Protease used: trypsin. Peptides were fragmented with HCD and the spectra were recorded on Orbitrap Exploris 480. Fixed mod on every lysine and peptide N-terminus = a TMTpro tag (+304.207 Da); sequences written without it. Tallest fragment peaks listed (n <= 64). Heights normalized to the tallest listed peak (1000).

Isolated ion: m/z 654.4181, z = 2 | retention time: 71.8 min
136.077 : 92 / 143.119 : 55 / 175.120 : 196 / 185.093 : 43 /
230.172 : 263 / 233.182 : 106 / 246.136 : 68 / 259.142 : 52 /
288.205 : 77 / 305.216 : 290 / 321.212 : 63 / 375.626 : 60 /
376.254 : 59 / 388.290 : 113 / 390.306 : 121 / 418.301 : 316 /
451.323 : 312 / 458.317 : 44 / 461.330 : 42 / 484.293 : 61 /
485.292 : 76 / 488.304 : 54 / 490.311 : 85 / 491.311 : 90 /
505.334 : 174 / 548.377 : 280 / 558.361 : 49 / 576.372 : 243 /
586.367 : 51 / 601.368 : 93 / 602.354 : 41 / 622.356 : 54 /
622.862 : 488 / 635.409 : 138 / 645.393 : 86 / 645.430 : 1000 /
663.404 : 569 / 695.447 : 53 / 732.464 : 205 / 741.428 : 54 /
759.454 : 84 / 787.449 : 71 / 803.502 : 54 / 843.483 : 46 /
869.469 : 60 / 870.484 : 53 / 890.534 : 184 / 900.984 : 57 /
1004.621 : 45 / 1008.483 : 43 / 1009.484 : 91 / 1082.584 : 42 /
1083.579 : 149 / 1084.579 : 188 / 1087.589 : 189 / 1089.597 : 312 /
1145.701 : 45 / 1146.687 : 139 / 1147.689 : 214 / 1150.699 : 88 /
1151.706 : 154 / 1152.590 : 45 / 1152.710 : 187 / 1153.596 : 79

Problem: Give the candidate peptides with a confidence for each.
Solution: LSASPPK 0.99

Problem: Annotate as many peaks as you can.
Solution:
| m/z | ion |
|---|---|
| 185.093 | int(SP) |
| 305.216 | intact tag |
| 390.306 | a1 |
| 418.301 | b1 |
| 451.323 | y1 |
| 505.334 | b2 |
| 548.377 | y2 |
| 558.361 | b3-18 |
| 576.372 | b3 |
| 635.409 | a4 |
| 645.393 | b4-18 |
| 645.430 | y3 |
| 663.404 | b4 |
| 732.464 | y4 |
| 803.502 | y5 |
| 890.534 | y6 |